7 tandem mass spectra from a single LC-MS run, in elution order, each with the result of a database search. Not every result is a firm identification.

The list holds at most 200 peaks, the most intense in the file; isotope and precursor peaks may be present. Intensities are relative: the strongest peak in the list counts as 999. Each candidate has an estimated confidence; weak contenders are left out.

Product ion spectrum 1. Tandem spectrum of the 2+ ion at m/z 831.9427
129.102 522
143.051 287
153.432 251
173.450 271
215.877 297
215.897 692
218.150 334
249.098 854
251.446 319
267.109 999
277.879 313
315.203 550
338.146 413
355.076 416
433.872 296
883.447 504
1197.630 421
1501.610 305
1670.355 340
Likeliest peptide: EHAKPAVVEDSGKPAK (0.90)
Calculated monoisotopic mass: 1661.8737 Da | Precursor error: -1.7 ppm | Explained intensity: 44% | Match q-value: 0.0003
Ions assigned: 129.102 [y1-H2O] | 218.150 [y2] | 249.098 [b2-H2O] | 267.109 [b2] | 315.203 [y3] | 338.146 [b3]

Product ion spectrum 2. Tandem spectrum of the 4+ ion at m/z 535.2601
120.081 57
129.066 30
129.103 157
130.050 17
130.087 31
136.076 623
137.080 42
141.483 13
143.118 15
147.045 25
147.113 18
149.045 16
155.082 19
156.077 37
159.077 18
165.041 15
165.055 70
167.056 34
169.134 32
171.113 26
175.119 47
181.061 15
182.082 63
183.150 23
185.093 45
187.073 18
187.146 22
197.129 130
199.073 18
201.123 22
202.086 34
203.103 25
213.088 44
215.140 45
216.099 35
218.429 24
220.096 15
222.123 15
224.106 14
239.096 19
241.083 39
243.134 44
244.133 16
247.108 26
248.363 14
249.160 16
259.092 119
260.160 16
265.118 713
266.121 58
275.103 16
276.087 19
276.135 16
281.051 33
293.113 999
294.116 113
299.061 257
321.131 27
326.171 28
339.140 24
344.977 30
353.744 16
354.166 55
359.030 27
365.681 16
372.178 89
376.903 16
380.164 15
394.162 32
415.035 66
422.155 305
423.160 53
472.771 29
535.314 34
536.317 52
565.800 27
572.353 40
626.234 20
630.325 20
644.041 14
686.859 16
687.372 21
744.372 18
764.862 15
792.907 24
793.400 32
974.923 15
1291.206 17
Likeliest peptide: SQSNHPDIEGETRDALVNR (0.90)
Calculated monoisotopic mass: 2137.0148 Da | Precursor error: -1.6 ppm | Explained intensity: 5% | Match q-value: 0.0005
Ions assigned: 175.119 [y1] | 199.073 [b2-NH3] | 216.099 [b2] | 472.771 [y8 2+] | 565.800 [y10 2+] | 572.353 [y5] | 630.325 [y11 2+] | 686.859 [y12 2+] | 687.372 [y6] | 744.372 [y13 2+] | 792.907 [y14 2+]

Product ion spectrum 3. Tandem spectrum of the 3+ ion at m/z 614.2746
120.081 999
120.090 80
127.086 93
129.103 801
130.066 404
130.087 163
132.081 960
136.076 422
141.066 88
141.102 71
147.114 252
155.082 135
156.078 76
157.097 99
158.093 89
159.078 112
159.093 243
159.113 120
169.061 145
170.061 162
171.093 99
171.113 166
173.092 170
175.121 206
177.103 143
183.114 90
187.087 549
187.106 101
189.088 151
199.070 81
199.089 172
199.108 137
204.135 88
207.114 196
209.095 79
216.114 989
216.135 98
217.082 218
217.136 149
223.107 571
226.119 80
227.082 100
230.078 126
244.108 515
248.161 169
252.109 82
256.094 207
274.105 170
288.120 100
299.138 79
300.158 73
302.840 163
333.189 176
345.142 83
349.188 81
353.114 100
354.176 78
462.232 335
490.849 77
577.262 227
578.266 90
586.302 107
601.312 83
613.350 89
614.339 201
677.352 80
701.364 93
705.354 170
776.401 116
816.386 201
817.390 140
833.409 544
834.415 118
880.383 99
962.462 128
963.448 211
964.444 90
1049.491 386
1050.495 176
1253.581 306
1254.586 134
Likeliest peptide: GWGDTAGFSEGAKDEASR (0.98)
Calculated monoisotopic mass: 1839.8024 Da | Precursor error: -0.2 ppm | Explained intensity: 45% | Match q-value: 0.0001
Ions assigned: 120.081 [immonium F] | 158.093 [y1-NH3] | 159.093 [immonium W] | 175.121 [y1] | 216.114 [a2] | 223.107 [y4-NH3 2+] | 244.108 [b2] | 256.094 [internal-GDT-H2O] | 274.105 [internal-GDT] | 288.120 [internal-DTA] | 333.189 [y3] | 345.142 [internal-GDTA] | 462.232 [y4] | 577.262 [y5] | 578.266 [y5 isotope] | 705.354 [y6] | 776.401 [y7] | 816.386 [y8-NH3] | 817.390 [y8-NH3 isotope] | 833.409 [y8] | 834.415 [y8 isotope] | 962.462 [y9] | 1049.491 [y10] | 1050.495 [y10 isotope] | 1253.581 [y12] | 1254.586 [y12 isotope]

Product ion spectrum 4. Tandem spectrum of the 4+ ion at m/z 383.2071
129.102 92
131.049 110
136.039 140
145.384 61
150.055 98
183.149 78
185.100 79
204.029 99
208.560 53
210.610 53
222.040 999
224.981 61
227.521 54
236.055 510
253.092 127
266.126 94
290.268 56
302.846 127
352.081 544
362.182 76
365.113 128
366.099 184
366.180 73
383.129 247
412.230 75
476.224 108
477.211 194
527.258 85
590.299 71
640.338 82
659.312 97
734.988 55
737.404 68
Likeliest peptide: QLHDISVPLDHQK (0.90)
Calculated monoisotopic mass: 1528.7998 Da | Precursor error: -0.3 ppm | Explained intensity: 17% | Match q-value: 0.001
Ions assigned: 129.102 [y1-H2O] | 362.182 [b3-NH3] | 412.230 [y3] | 476.224 [b4-H2O] | 477.211 [b4-NH3] | 527.258 [y4] | 590.299 [b5-NH3] | 640.338 [y5] | 737.404 [y6]

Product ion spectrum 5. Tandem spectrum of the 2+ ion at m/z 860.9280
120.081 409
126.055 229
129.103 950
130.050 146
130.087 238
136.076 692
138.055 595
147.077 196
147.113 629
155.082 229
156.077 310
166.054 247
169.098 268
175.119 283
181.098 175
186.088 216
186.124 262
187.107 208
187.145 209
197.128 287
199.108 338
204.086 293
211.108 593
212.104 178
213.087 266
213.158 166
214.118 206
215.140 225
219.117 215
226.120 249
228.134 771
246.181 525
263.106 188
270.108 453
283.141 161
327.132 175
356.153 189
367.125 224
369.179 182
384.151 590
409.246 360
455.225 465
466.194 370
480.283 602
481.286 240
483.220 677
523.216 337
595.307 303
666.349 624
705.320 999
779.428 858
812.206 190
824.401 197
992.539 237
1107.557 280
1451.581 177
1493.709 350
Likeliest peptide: VQGGSNADNVLADAYVK (0.99)
Calculated monoisotopic mass: 1719.8428 Da | Precursor error: -0.8 ppm | Explained intensity: 41% | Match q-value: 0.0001
Ions assigned: 129.103 [y1-H2O] | 130.087 [y1-NH3] | 136.076 [immonium Y] | 147.113 [y1] | 211.108 [b2-NH3] | 228.134 [b2] | 246.181 [y2] | 409.246 [y3] | 480.283 [y4] | 481.286 [y4 isotope] | 595.307 [y5] | 666.349 [y6] | 779.428 [y7] | 992.539 [y9] | 1107.557 [y10] | 1493.709 [y15]

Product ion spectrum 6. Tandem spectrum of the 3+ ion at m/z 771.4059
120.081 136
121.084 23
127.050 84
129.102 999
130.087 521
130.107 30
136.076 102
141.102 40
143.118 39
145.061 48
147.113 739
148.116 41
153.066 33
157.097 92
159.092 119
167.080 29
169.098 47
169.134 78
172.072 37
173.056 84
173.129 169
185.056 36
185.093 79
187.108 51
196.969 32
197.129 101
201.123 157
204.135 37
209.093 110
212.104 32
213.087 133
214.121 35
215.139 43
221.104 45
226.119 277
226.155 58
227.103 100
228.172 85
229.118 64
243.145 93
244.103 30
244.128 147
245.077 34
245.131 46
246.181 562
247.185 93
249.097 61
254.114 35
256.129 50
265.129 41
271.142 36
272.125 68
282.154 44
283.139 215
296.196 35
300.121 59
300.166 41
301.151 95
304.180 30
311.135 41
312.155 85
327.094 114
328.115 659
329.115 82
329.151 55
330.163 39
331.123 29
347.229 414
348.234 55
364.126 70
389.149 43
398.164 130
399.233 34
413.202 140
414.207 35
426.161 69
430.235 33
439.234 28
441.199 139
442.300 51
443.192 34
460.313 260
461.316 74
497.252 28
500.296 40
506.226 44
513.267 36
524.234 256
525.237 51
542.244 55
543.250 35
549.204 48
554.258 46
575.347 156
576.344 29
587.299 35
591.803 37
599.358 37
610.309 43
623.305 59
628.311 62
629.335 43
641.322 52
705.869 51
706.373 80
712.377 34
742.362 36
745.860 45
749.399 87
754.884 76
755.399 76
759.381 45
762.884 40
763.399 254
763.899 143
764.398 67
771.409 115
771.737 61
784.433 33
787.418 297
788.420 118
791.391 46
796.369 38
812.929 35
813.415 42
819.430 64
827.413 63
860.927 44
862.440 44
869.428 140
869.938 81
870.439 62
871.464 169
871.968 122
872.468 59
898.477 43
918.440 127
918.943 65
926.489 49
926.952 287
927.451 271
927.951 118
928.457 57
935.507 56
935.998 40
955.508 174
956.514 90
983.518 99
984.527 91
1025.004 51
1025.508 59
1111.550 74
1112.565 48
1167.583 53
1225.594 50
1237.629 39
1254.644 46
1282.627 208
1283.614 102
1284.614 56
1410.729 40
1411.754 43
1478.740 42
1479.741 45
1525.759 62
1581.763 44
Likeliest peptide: none found

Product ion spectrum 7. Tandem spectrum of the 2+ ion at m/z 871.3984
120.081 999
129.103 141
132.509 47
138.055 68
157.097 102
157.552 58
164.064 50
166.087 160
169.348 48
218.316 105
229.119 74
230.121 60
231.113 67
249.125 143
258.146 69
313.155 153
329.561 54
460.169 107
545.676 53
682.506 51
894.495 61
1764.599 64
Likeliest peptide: GVTGGEDIANETGVEFF (0.80); alternatively another sequence or form (0.20)
Ions assigned: 120.081 [immonium F] | 129.103 [a2] | 157.097 [b2] | 166.087 [y1] | 229.119 [internal-DI] | 258.146 [b3] | 313.155 [y2]

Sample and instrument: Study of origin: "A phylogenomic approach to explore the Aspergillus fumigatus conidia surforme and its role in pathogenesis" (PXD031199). Trypsin shaving of the conidial surface of four Aspergillus species (A. fumigatus, A. fischeri, A. oerlinghausenensis, A. lentulus) in resting and swollen (4 h germinated) conidia. The aim is to find surface proteins unique to A. fumigatus. Three biological replicates per species. Digest: trypsin. The mass spectrometer used for acquisition was Q Exactive HF.